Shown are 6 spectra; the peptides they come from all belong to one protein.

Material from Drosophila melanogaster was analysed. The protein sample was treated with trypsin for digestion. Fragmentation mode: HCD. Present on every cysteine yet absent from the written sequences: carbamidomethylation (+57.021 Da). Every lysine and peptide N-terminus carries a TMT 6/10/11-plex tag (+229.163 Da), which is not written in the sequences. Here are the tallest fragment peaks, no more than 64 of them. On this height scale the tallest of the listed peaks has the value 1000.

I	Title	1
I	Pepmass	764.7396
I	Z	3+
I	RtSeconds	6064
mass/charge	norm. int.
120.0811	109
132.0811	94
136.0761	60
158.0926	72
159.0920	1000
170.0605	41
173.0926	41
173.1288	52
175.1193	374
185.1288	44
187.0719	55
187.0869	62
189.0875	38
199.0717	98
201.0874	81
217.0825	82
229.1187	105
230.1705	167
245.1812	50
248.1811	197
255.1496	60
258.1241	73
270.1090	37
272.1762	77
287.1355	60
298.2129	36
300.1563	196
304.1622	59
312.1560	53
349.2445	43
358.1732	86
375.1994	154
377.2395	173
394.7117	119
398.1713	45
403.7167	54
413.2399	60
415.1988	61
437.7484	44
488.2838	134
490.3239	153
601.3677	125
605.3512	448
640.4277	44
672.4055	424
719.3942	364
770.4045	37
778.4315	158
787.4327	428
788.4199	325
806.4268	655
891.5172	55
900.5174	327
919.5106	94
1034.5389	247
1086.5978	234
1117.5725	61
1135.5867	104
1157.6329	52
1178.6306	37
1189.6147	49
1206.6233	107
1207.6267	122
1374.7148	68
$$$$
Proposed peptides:
1) FLDNSIDTAWLDALIAER (99%)
Interpreted peaks: {"W immonium": 159.0920, "b5": 806.4268, "b3": 605.3512, "y7": 787.4327, "y6": 672.4055, "y1": 175.1193, "b4": 719.3942, "y8": 900.5174, "b5-H2O": 788.4199, "b7": 1034.5389, "y9": 1086.5978, "internal LDA": 300.1563, "b1": 377.2395, "intact tag": 230.1705, "a5": 778.4315, "y3": 375.1994, "b2": 490.3239, "y4": 488.2838, "y5": 601.3677, "b9 M+1": 1207.6267, "F immonium": 120.0811, "b9": 1206.6233, "internal LD": 229.1187, "b8": 1135.5867, "internal DT-H2O": 199.0717, "b6": 919.5106, "y3-NH3": 358.1732, "internal DT": 217.0825, "internal AE": 201.0874, "internal AW": 258.1241, "y1-NH3": 158.0926, "internal WLD": 415.1988, "b8-H2O": 1117.5725, "y2-NH3": 287.1355, "internal LDAL": 413.2399, "y2": 304.1622, "a6": 891.5172, "internal DA": 187.0719, "y10": 1157.6329, "internal AL": 185.1288, "a1": 349.2445, "internal TA": 173.0926, "internal DT-CO": 189.0875, "y7-NH3": 770.4045, "a9": 1178.6306, "internal ALI": 298.2129}

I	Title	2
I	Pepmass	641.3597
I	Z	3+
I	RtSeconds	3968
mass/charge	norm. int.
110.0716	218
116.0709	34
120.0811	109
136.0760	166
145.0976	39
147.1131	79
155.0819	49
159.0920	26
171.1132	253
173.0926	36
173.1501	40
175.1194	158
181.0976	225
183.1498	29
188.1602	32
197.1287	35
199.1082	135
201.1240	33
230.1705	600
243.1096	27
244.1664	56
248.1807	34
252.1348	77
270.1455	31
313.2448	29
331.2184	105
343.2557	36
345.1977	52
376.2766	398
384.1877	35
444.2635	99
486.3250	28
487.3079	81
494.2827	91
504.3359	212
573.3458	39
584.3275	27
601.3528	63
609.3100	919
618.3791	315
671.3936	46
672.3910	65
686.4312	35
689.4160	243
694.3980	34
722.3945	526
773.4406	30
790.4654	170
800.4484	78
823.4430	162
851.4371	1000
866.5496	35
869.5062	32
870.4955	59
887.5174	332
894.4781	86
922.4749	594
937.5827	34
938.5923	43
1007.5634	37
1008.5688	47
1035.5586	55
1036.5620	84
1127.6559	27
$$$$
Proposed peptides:
1) TYDLEALPTANQK (99%)
Interpreted peaks: {"b5": 851.4371, "b3": 609.3100, "intact tag": 230.1705, "b6": 922.4749, "b4": 722.3945, "y1": 376.2766, "y6": 887.5174, "y3": 618.3791, "internal PT-CO": 171.1132, "y4": 689.4160, "internal PT-H2O": 181.0976, "y2": 504.3359, "y5": 790.4654, "Y immonium": 136.0760, "a5": 823.4430, "internal PT": 199.1082, "b1": 331.2184, "y6(2+)": 444.2635, "b2": 494.2827, "a6": 894.4781, "y2-NH3": 487.3079, "internal PTA-H2O": 252.1348, "y4-NH3": 672.3910, "y3-NH3": 601.3528, "y6-NH3": 870.4955, "b7": 1035.5586, "internal TA-H2O": 155.0819, "a7 M+1": 1008.5688, "internal TA-CO": 145.0976, "a7": 1007.5634, "internal TA": 173.0926, "internal PTAN": 384.1877, "a4": 694.3980, "y6-H2O": 869.5062, "internal PTA": 270.1455, "y5-NH3": 773.4406, "y2-H2O": 486.3250, "internal NQ": 243.1096}

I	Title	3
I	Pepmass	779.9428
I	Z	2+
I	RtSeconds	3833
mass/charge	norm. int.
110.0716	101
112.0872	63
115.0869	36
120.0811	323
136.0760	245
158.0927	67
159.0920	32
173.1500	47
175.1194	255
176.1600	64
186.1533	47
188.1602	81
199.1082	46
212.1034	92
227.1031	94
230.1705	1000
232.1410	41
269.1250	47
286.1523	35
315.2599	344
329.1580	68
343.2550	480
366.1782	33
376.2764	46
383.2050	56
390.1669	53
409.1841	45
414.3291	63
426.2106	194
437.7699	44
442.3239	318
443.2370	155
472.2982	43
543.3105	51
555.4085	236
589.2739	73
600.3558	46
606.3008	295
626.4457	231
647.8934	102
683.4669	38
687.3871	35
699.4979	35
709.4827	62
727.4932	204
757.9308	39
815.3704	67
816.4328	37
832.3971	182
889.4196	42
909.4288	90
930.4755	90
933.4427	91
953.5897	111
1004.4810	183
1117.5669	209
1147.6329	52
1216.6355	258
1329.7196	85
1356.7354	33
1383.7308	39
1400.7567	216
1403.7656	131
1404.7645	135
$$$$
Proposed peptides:
1) IVLATPEYPNGR (99%)
Interpreted peaks: {"intact tag": 230.1705, "b1": 343.2550, "a1": 315.2599, "b2": 442.3239, "y5": 606.3008, "y11": 1216.6355, "y1": 175.1194, "Y immonium": 136.0760, "b3": 555.4085, "b4": 626.4457, "y10": 1117.5669, "b5": 727.4932, "y4-NH3": 426.2106, "y9": 1004.4810, "y7": 832.3971, "y4": 443.2370, "b7": 953.5897, "internal PE": 227.1031, "internal PN": 212.1034, "y8": 933.4427, "y5-NH3": 589.2739, "y3-NH3": 329.1580, "y7-NH3": 815.3704, "y1-NH3": 158.0927, "R-NH3 immonium": 112.0872, "a2": 414.3291, "b5-H2O": 709.4827, "internal PEY": 390.1669, "internal PNG": 269.1250, "internal TP": 199.1082, "y2": 232.1410, "a5": 699.4979}

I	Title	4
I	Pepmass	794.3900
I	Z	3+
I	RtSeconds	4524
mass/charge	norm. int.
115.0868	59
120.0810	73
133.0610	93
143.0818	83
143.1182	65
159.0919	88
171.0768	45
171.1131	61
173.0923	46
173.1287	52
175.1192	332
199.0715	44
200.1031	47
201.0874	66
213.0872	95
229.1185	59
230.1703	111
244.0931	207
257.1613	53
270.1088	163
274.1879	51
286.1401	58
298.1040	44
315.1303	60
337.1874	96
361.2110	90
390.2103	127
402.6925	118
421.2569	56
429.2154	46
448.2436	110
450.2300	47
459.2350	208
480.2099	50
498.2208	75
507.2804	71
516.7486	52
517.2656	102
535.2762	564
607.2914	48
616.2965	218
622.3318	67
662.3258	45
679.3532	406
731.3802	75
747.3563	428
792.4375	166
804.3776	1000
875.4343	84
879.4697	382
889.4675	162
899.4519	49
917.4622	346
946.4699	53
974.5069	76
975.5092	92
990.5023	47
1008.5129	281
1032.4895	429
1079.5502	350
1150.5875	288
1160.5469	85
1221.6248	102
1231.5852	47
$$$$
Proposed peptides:
1) MSSPDGLDQAAAESLGNSFVR (99%)
Interpreted peaks: {"b6": 804.3776, "b3": 535.2762, "b8": 1032.4895, "b5": 747.3563, "y6": 679.3532, "y8": 879.4697, "y10": 1079.5502, "b7": 917.4622, "y1": 175.1192, "y11": 1150.5875, "y9": 1008.5129, "internal DQ": 244.0931, "y7": 792.4375, "internal PDG": 270.1088, "a7": 889.4675, "intact tag": 230.1703, "b2": 448.2436, "b3-H2O": 517.2656, "y12": 1221.6248, "internal PD": 213.0872, "b1": 361.2110, "b9": 1160.5469, "internal AA": 143.0818, "internal PDGLD": 498.2208, "F immonium": 120.0810, "a3": 507.2804, "y5": 622.3318, "internal AE": 201.0874, "internal GL-CO": 143.1182, "internal GL": 171.1131, "internal DQA": 315.1303, "internal LD": 229.1185, "internal AA-CO": 115.0868, "internal DGL": 286.1401, "y3": 421.2569, "y2-NH3": 257.1613, "y2": 274.1879, "b7-H2O": 899.4519, "internal QA": 200.1031, "y9-H2O": 990.5023, "b10": 1231.5852, "internal AE-CO": 173.0923, "y6-NH3": 662.3258}

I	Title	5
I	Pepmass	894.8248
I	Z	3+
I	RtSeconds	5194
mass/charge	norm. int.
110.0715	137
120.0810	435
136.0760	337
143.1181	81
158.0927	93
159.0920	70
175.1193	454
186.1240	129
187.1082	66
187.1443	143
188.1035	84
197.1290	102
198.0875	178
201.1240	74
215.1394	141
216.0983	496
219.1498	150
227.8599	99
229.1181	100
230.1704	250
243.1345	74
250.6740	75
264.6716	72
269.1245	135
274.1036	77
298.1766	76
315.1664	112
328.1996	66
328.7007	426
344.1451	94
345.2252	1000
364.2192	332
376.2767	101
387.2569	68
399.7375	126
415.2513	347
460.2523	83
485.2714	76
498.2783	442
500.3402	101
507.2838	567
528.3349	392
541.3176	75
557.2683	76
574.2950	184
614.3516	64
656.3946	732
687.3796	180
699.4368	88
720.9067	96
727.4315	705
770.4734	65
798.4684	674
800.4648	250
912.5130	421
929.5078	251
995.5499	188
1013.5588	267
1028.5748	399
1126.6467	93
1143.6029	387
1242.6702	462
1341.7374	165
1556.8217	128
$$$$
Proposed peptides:
1) GQIQAANTLTNVVDVELINDGIR (99%)
Interpreted peaks: {"y3": 345.2252, "b4": 656.3946, "b5": 727.4315, "b6": 798.4684, "internal NT": 216.0983, "y11": 1242.6702, "y1": 175.1193, "b7": 912.5130, "y9": 1028.5748, "b3": 528.3349, "y10": 1143.6029, "b2": 415.2513, "b8": 1013.5588, "y8": 929.5078, "y7": 800.4648, "intact tag": 230.1704, "b8-H2O": 995.5499, "y5": 574.2950, "y6": 687.3796, "internal NT-H2O": 198.0875, "b11": 1341.7374, "internal TL-CO": 187.1443, "internal TL": 215.1394, "y14": 1556.8217, "internal TNV": 315.1664, "internal TL-H2O": 197.1290, "a3": 500.3402, "internal VE": 229.1181, "internal DVE": 344.1451, "y1-NH3": 158.0927, "b9": 1126.6467, "a5": 699.4368, "internal NT-CO": 188.1035, "y4": 460.2523, "y5-NH3": 557.2683, "internal EL": 243.1345, "internal VE-CO": 201.1240, "a2": 387.2569, "y3-NH3": 328.1996, "a6": 770.4734}

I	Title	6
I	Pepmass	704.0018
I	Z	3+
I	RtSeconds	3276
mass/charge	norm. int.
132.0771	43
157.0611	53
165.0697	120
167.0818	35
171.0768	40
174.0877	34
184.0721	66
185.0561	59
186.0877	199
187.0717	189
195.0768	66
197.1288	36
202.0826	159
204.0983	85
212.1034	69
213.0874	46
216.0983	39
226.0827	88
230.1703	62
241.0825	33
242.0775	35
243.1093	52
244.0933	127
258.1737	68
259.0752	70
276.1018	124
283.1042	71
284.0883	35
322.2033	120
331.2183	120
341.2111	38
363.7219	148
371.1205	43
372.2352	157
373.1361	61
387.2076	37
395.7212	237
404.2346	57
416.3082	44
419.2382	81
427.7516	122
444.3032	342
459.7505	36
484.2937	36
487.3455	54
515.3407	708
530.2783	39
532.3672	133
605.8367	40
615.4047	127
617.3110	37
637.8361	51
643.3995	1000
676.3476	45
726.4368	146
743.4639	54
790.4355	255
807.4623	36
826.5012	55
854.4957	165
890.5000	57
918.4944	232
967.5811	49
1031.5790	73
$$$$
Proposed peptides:
1) TLAQM(ox)QLNEETSNSNQG (99%)
Interpreted peaks: {"b4": 643.3995, "b3": 515.3407, "b2": 444.3032, "b5": 790.4355, "b6": 918.4944, "y2-H2O": 186.0877, "y2-NH3": 187.0717, "b6-CH4SO": 854.4957, "internal SN": 202.0826, "b5-CH4SO": 726.4368, "internal NE": 244.0933, "a4": 615.4047, "internal QM(ox)": 276.1018, "b1": 331.2183, "internal NE-H2O": 226.0827, "y2": 204.0983, "b7": 1031.5790, "internal SN-H2O": 184.0721, "intact tag": 230.1703, "internal NEE": 373.1361, "a6": 890.5000, "a3": 487.3455, "internal NQ": 243.1093, "b7-CH4SO": 967.5811, "a2": 416.3082, "internal NE-CO": 216.0983, "internal SN-CO": 174.0877}

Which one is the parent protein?
Acetyl-CoA carboxylase, isoform A (Acc, A1Z784).